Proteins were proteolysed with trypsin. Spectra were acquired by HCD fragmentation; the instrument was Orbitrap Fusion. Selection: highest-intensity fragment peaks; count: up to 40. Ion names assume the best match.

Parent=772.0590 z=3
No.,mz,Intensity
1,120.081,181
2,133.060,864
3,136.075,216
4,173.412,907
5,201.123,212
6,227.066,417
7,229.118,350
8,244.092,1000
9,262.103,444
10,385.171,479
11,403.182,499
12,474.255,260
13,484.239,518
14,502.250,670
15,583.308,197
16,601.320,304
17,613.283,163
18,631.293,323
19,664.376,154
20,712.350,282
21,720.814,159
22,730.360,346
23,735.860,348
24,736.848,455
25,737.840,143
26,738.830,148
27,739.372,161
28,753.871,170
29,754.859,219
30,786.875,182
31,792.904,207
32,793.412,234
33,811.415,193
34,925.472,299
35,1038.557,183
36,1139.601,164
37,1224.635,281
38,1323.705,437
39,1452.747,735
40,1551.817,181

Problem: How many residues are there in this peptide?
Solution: A total of 21 residues.

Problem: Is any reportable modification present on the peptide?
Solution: None.

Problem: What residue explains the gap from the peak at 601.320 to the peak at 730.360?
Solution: Observed 129.040, residue mass 129.043, matched to glutamate (E).

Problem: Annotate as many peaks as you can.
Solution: y1 +N = 133.060, y2 +E = 262.103, y4 +LV = 474.255, y6 +HQ = 739.372, y8 +SV = 925.472, y9 +L = 1038.557, y10 +T = 1139.601, y14^2 = 792.904, b4 = 403.182, b5 +V = 502.250, b6 +V = 601.320, b7 +E = 730.360, y2-H2O = 244.092, y13-NH3^2 = 735.860, b4-H2O = 385.171, b5-H2O = 484.239, b6-H2O = 583.308, b7-H2O = 712.350, int. TV = 201.123, int. VE = 229.118, immonium Y = 136.075, y14^2 isotope = 793.412

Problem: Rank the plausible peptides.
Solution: VSDTVVEPYNATLSVHQLVEN, probability 0.99

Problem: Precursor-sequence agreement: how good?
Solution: The error is +2.7 ppm, given a calculated m/z of 772.0569.

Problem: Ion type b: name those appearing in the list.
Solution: b4, b5, b6 and b7.

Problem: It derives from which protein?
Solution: Tubulin beta-4A chain (TUBB4A, P04350), residues 175 to 195 (other genes whose proteins hold it: 5).

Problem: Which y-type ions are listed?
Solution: y1, y2, y4, y6, y8, y9, y10 and y14.